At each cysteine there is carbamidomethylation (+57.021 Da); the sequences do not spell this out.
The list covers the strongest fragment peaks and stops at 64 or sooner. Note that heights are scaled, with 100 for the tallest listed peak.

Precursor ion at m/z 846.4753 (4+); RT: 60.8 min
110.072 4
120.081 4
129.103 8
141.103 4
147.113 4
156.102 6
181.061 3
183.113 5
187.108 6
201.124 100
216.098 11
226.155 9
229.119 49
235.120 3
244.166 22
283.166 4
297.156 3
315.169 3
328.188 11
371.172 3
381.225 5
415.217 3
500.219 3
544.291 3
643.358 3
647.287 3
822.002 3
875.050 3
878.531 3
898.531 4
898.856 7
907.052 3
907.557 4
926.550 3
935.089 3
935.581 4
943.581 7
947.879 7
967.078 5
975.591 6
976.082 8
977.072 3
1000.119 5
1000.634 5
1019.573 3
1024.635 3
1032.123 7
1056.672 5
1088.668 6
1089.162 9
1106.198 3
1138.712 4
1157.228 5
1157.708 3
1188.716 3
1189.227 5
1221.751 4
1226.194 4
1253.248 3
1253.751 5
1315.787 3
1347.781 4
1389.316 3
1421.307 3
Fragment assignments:
147.113 → y1 +K
244.166 → y2 +P
381.225 → y3 +H
544.291 → y4 +Y
643.358 → y5 +V
907.052 → y15^2
1032.123 → y17^2 +LH
1088.668 → y18^2 +I
1188.716 → y20^2 +TV
1253.248 → y21^2 +E
229.119 → b2 +DI
328.188 → b3 +V
415.217 → b4 +S
129.103 → y1-H2O
226.155 → y2-H2O
875.050 → y15-CH4SO^2
1000.119 → y17-CH4SO^2
1056.672 → y18-CH4SO^2
201.124 → a2
187.108 → int(VS)
216.098 → int(SQ)
235.120 → int(HP)
297.156 → int(VSQ-H2O)
315.169 → int(VSQ)
110.072 → imm(H)
120.081 → imm(F)
907.557 → y15^2 M+1
1089.162 → y18^2 M+1
1189.227 → y20^2 M+1
1253.751 → y21^2 M+1
Peptide: DIVSQFGMETVILHTALM[+15.9949]LKKRIVVYHPK
Estimated confidence: 0.99
Chemical formula: C155H256N40O40S2
Theoretical neutral mass: 3381.8669 Da
Precursor error: +1.5 ppm
Stretches of unproven order: D1-I2, Q5-M8, T10-V11, L13-H14, T15-V24

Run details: The sample material stems from Homo sapiens. Digested with trypsin. Fragmentation = HCD.